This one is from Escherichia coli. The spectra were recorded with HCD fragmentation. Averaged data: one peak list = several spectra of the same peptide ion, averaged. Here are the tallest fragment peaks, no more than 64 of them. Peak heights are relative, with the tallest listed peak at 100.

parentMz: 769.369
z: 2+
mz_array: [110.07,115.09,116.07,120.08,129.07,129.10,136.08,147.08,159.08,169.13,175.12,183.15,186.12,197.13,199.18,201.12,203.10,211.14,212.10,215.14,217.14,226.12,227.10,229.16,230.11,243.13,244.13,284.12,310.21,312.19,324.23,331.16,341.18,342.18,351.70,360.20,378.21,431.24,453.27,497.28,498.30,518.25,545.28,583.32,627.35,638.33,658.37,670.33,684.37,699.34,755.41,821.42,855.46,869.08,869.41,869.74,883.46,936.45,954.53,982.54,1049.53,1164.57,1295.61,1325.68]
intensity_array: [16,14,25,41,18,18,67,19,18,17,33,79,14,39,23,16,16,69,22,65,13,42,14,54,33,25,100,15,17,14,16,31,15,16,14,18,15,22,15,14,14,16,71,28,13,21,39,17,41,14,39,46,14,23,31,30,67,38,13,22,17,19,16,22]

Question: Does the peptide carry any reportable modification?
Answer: Modifications to report: none.

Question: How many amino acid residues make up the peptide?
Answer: A total of 13 residues.

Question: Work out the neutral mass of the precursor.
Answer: Multiplying (m/z − 1.00728) by 2 gives a neutral mass of 1536.723 Da.

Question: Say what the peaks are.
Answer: 175.12 (y1), 360.20 (y3), 431.24 (y4), 545.28 (y5), 658.37 (y6), 821.42 (y7), 936.45 (y8), 1049.53 (y9), 1164.57 (y10), 1295.61 (y11), 243.13 (b2), 215.14 (a2), 136.08 (immonium Y)

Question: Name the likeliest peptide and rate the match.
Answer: LEMDLDYLNANAR (almost certain, 99%)